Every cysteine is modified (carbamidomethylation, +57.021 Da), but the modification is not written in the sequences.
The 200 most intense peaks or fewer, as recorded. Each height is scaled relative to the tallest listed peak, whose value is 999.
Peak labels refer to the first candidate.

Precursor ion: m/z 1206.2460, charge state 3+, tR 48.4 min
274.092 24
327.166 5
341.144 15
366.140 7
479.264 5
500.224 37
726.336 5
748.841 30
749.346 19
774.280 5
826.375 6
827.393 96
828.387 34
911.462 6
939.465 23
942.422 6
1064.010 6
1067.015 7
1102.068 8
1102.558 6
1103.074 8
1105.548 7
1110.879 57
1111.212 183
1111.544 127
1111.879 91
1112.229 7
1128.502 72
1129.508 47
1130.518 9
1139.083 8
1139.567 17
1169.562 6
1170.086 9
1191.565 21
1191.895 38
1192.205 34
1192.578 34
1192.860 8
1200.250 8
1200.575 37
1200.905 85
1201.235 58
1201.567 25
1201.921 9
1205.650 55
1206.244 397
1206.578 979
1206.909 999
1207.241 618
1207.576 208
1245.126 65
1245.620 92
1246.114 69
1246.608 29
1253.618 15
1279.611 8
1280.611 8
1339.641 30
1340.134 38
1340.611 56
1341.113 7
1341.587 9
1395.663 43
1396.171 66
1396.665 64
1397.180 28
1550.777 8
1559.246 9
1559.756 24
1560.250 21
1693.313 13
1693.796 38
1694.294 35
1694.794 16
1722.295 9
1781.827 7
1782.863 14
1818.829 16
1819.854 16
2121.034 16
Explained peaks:
* 827.393 = y7
* 942.422 = y8 +D
* 1128.502 = y9 +W
* 748.841 = y12++ +RPD
* 1169.562 = y20++
* 1339.641 = y23++ +PNE
* 1559.246 = y27++
* 1110.879 = y29+++ +GR
* 500.224 = b5
* 826.375 = b8 +PTQ
* 939.465 = b9 +L
* 1279.611 = b12 +PNE
* 1781.827 = b17
* 2121.034 = b20 +PLE
* 1139.083 = b21++ +R
* 1245.126 = b23++ +PD
* 1395.663 = b25++ +WD
* 1693.313 = b30++
* 1818.829 = y15-NH3
* 1200.250 = p-H2O+++
* 1200.575 = p-NH3+++
* 1206.244 = p+++
* 327.166 = int(PTQ)
* 341.144 = int(PNE)
* 749.346 = y12++ M+1
* 1111.212 = y29+++ M+1
* 1111.544 = y29+++ M+2
* 1111.879 = y29+++ M+3
* 1129.508 = y9 M+1
* 1130.518 = y9 M+2
* 1200.905 = p-NH3+++ M+1
* 1201.235 = p-NH3+++ M+2
* 1201.567 = p-NH3+++ M+3
* 1206.578 = p+++ M+1
* 1206.909 = p+++ M+2
* 1207.241 = p+++ M+3
* 1245.620 = b23++ M+1
* 1246.114 = b23++ M+2
* 1246.608 = b23++ M+3
* 1280.611 = b12 M+1
* 1340.134 = y23++ M+1
* 1396.171 = b25++ M+1
* 1396.665 = b25++ M+2
* 1559.756 = y27++ M+1
* 1560.250 = y27++ M+2
Best candidate: GNDGRPTQLPNEVNAAFPLERPDWDYTTTEGR
Confidence: highly likely
Lower-ranked matches: none
Mods: none; Elemental formula: C156H234N46O54; Theoretical neutral mass: 3615.6979 Da; Error: +5.1 ppm; Explained intensity: 85%; Cleavages seen: 12 of 31; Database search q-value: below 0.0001; Residues whose order the peaks leave open: G1-D3, G4-R5, P6-Q8, P10-E12, V13-F17, P18-E20, P22-D23, Y26-E30, G31-R32

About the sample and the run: The sample derives from Mus musculus. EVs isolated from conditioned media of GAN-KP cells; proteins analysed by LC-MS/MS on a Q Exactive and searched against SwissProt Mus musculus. Experimental condition: strain: GAN-KP gastric cancer cells; material: extracellular vesicles from conditioned medium. Proteins were cut into peptides with trypsin. The spectra were recorded on Q Exactive.